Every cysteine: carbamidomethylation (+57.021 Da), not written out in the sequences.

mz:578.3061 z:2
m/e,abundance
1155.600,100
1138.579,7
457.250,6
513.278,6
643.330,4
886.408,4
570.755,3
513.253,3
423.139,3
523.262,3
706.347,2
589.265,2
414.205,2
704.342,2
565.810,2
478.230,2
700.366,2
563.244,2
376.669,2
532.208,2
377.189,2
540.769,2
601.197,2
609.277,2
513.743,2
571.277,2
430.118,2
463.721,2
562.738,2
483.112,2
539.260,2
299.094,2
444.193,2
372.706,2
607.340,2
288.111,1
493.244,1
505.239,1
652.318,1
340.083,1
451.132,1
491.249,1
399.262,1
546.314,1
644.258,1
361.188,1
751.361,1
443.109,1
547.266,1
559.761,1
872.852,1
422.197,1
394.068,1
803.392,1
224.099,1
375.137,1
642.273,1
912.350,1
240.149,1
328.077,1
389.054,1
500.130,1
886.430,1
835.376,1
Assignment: IRQDWPNAR
P(correct): 90%
Elemental formula: C50H78N18O14
Theoretical neutral mass: 1154.5945 Da
Mass error: +2.7 ppm
Intensity explained: 56%
Cleavages seen: 4 of 8
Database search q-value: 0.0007
Peak assignments: 1155.600 is precursor | 457.250 is y4 | 513.278 is b4 | 643.330 is y5 | 886.408 is y7 | 513.253 is y8-17^2 | 491.249 is b8^2

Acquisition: The material is from Caulobacter vibrioides NA1000. The sample: strain: NA1000; material: whole cells. For digestion, trypsin was used. Instrument: timsTOF Pro.